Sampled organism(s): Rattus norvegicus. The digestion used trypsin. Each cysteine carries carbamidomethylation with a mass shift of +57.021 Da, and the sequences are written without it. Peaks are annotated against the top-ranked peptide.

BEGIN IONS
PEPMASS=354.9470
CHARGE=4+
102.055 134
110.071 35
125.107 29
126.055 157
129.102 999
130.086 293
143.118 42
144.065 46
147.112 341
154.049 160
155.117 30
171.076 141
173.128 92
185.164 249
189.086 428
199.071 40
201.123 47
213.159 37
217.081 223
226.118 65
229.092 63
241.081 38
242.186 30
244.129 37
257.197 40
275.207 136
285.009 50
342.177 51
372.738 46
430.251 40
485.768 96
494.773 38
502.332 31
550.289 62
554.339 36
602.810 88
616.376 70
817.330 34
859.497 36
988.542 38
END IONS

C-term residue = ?
Lysine, K.

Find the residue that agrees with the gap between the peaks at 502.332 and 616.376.
Taking the difference yields 114.044, in agreement with asparagine (N), residue mass 114.043.

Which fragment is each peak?
147.112 = y1+ | 275.207 = y2+ | 502.332 = y4+ | 616.376 = y5+ | 372.738 = y6++ | 859.497 = y7+ | 430.251 = y7++ | 988.542 = y8+ | 494.773 = y8++ | 602.810 = y10++ | 213.159 = b2+ | 129.102 = y1-H2O+ | 130.086 = y1-NH3+ | 257.197 = y2-H2O+ | 485.768 = y8-H2O++ | 550.289 = y9-H2O++ | 185.164 = a2+ | 342.177 = NNI internal | 102.055 = imm E

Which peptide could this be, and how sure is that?
#1 VLSEEDKNNIKK: almost certain